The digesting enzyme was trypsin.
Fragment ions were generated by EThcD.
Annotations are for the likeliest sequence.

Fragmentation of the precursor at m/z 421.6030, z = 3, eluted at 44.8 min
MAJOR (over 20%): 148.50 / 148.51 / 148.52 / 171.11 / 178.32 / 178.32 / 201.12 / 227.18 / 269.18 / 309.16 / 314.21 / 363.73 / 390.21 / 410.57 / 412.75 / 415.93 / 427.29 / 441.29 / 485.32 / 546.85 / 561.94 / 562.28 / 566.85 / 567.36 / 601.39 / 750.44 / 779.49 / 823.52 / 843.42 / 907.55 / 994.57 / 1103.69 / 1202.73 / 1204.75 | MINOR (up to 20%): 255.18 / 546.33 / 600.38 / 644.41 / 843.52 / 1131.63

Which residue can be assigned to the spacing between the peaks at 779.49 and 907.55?
The interval measures 128.06 and matches glutamine (Q), residue mass 128.06.

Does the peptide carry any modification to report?
No reportable modification.

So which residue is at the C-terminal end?
It is lysine (K).

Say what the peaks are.
c4 at 441.29; z7 at 823.52; c8 at 907.55; c7 at 779.49; z4 at 485.32; y6^2 at 363.73; b2 at 171.11; precursor-17^3 at 415.93; b5^2 at 269.18; c10^2 at 567.36; y9^2 at 546.85

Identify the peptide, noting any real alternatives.
VARPLPQQLLK [confident]

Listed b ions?
b2 and b5.